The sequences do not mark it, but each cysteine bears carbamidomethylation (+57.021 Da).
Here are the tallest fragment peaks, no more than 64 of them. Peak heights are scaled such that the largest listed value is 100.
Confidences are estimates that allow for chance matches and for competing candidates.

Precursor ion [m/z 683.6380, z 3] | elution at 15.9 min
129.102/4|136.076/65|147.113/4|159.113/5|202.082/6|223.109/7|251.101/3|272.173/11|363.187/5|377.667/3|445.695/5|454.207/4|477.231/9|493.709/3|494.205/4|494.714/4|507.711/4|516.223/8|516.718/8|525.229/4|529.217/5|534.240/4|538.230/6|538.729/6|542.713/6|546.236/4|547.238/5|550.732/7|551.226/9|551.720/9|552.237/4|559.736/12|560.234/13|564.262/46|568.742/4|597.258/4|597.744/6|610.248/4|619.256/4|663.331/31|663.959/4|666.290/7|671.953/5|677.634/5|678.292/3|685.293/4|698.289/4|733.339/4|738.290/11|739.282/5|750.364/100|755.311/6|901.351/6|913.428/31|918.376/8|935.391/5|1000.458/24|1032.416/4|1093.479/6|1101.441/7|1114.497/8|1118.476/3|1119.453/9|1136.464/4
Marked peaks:
- 147.113: y1+ +K
- 363.187: y3+ +SE
- 477.231: y4+ +N
- 564.262: y5+ +S
- 663.331: y6+ +V
- 750.364: y7+ +S
- 913.428: y8+ +Y
- 1000.458: y9+ +S
- 1114.497: y10+ +N
- 525.229: b8++
- 568.742: b9++ +S
- 129.102: y1-H2O+
- 547.238: y5-NH3+
- 733.339: y7-NH3+
- 534.240: b4-H2O+
- 698.289: b5-NH3+
- 755.311: b6-NH3+
- 377.667: b6-H2O++
- 918.376: b7-NH3+
- 1032.416: b8-NH3+
- 516.223: b8-H2O++
- 1119.453: b9-NH3+
- 559.736: b9-H2O++
- 560.234: b9-NH3++
- 677.634: precursor-H2O+++
- 202.082: internal NS
- 223.109: internal SY-CO
- 251.101: internal SY
- 136.076: imm. Y
Top candidate: QDK[Carbamyl]HYGYNSYSVSNSEK
Reliability: probable
PTMs: carbamylation on K3
Theoretical neutral mass: 2047.8872 Da
Share of listed intensity explained: 69%
Cleavages seen: 9 of 16
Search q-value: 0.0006
Protein: Cathepsin B (CTSB, P07858)
Protein positions: 221-237
Observed mass: 2047.892 Da
Order taken from the database: Q1-Y7, S15-E16

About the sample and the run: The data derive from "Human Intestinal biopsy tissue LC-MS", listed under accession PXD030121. Taxon: Homo sapiens. The sample: material: colon biopsy tissue; clinical group: severe ulcerative colitis; treatment: none (no infliximab history). The digestion used trypsin. Instrument = Orbitrap Exploris 480; fragmentation = HCD.